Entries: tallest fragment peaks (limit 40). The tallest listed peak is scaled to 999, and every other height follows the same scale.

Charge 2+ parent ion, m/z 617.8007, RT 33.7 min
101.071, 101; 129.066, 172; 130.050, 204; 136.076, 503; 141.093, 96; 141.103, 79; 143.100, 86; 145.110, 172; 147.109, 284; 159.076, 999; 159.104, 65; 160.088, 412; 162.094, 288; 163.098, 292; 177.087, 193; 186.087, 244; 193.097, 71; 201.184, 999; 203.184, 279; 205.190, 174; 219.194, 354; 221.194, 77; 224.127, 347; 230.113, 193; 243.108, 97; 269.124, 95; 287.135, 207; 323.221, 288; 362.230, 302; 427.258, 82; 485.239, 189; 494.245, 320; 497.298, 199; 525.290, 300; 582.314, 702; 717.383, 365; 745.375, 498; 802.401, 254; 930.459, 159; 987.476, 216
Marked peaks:
159.076  y2-18
582.314  b3
136.076  Imm-Y
745.375  b4
717.383  a4
362.230  b1
525.290  b2
802.401  b5
186.087  internal-GQ
987.476  b7
287.135  y4-18
497.298  a2
230.113  y3-18
177.087  y2
129.066  internal-GA
930.459  b6
101.071  Imm-Q
243.108  internal-GQG
Proposed sequence: (+304.21)-GYGYGQGAGT
Confidence: 99%
Formula: C47[13C]7H79N14[15N]O18
Precursor error: -5.2 ppm
Cleavages seen: 8 of 9
Residues the ladder does not order: G9-T10

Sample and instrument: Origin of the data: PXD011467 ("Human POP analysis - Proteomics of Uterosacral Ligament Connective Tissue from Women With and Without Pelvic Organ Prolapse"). Species: Homo sapiens. Sample details: material: uterosacral ligament connective tissue. Protease used: trypsin. Spectrometer: Q Exactive.